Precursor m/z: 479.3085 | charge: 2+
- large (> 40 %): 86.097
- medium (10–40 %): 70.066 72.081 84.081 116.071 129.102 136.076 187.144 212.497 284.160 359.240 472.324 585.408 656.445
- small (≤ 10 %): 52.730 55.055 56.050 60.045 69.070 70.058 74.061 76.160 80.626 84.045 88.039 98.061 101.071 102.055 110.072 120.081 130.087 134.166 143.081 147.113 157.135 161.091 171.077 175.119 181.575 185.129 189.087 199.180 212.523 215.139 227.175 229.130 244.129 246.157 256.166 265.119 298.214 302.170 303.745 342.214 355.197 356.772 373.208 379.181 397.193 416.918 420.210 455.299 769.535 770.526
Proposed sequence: STLALLLAR [0.99]
Chemical formula: C43H80N12O12 | Theoretical neutral mass: 956.6019 Da | Mass error: +0.6 ppm | Bonds covered: 7 of 8 | Order not fixed by the main ion series: S1-T2
Assigned peaks: 60.045 = a1, 74.061 = Imm-T, 86.097 = Imm-L/I, 157.135 = internal LA-28, 161.091 = a2, 171.077 = b2-18, 175.119 = y1, 185.129 = internal LA, 187.144 = internal TL-28, 189.087 = b2, 199.180 = internal LL-28, 215.139 = internal TL, 227.175 = internal LL, 229.130 = y2-17, 246.157 = y2, 284.160 = b3-18, 298.214 = internal LAL, 302.170 = b3, 342.214 = y3-17, 355.197 = b4-18, 359.240 = y3, 373.208 = b4, 455.299 = y4-17, 472.324 = y4, 585.408 = y5, 656.445 = y6, 769.535 = y7

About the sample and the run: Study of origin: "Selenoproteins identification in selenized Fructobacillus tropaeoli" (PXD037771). This sample is of Fructobacillus tropaeoli origin. The proteins were cleaved with trypsin. Fragment spectra were generated by HCD and measured on Q Exactive HF.